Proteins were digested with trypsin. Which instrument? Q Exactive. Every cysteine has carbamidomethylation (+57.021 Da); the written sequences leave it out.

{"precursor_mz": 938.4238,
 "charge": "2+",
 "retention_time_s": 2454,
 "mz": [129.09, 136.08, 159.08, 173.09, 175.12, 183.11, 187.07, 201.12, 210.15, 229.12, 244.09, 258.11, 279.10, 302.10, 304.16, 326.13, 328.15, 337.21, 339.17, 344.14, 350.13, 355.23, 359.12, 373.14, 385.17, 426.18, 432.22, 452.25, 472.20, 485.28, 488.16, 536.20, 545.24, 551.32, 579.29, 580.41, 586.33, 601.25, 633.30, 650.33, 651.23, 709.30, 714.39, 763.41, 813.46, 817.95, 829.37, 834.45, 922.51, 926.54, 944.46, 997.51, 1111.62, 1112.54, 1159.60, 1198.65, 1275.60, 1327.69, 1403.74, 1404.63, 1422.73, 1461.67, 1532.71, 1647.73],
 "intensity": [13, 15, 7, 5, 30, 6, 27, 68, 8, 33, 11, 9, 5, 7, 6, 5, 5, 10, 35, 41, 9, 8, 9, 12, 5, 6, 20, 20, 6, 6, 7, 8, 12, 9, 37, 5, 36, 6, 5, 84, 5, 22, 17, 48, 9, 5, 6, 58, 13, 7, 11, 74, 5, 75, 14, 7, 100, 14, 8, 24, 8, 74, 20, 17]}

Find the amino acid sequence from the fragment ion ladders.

The precursor has m/z 938.4238 and charge 2+, which gives a neutral mass of 1874.833 Da.

Beginning at water plus a proton (19.018), read the y ions from the C-terminus:
y1 175.12: +156.10 = R
y2 304.16: +129.04 = E
y3 432.22: +128.06 = Q
y4 579.29: +147.07 = F
y5 650.33: +71.04 = A
y6 763.41: +113.08 = L/I
y7 834.45: +71.04 = A
y8 997.51: +163.06 = Y
y9 1112.54: +115.03 = D
y10 1275.60: +163.06 = Y
y ion 1461.67: +186.07 = maybe W, or A + D, or E + G; order not shown
y ion 1532.71: +71.04 = A
y ion 1647.73: +115.02 = D
Going from the last y ion to the whole peptide (MH+): 228.11 = maybe D + L/I, or E + V, or M + P; order not shown

b series read N-terminus first; origin at a proton (1.007):
b2 229.12: +228.11 = maybe D + L/I, or E + V, or M + P; order not shown
b3 344.14: +115.02 = D
b ion 472.20: +128.06 = maybe Q, or A + G; order not shown
b ion 601.25: +129.05 = E

b 472.20 plus y 1461.67 differs from the neutral mass plus two protons by 57.02 = G

Result: [gap 228.11]DAGEYDYALAFQER, incomplete where a mass is shown. I and L are not distinguished.

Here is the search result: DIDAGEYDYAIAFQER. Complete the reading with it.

228.11 Da is DI, whose residues add up to 228.111.
Whole peptide: calculated 1874.832 Da, measured 1874.833.

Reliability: 99%
Ions assigned:
175.12,y1 +R
304.16,y2 +E
432.22,y3 +Q
579.29,y4 +F
650.33,y5 +A
763.41,y6 +I
834.45,y7 +A
997.51,y8 +Y
1112.54,y9 +D
1275.60,y10 +Y
1461.67,y12 +GE
1532.71,y13 +A
1647.73,y14 +D
229.12,b2 +DI
344.14,b3 +D
472.20,b5 +AG
601.25,b6 +E
633.30,y5-NH3
326.13,b3-H2O
201.12,a2
159.08,internal-DA-CO
187.07,internal-DA
244.09,internal-DAG
258.11,internal-QE
279.10,internal-YD
350.13,internal-GEY
373.14,internal-DAGE
136.08,immonium Y